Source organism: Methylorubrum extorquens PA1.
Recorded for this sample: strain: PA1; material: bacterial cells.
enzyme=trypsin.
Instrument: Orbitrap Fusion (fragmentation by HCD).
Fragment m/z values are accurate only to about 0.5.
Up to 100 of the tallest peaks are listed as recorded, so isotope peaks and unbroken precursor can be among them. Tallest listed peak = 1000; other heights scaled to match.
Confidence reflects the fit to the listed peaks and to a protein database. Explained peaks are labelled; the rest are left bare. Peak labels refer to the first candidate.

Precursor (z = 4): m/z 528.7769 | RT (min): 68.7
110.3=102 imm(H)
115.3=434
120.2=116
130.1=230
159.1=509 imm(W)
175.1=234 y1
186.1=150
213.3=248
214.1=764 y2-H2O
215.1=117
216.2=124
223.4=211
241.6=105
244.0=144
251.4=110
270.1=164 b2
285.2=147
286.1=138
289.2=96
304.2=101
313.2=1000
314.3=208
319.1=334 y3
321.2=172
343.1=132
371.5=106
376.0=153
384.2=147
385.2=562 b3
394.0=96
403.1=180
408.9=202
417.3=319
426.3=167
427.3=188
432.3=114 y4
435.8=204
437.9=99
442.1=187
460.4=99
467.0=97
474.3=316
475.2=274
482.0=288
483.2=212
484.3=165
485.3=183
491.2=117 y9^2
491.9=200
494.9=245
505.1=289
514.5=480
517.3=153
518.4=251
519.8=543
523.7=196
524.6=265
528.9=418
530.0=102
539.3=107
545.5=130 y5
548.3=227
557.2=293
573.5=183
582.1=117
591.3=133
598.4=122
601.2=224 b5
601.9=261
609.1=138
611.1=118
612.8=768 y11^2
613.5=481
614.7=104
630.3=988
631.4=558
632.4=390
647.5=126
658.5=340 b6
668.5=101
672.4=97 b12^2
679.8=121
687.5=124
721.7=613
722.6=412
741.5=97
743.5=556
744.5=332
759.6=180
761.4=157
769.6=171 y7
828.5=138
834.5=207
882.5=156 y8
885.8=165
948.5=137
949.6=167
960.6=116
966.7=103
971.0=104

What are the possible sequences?
IRDSEGTEGWVLHSLLSGR
Reliability: confident

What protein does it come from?
SH3b domain-containing protein (KEC54_02025, A0A1P8QL16), residues 95 to 113 (shared; other genes: 1).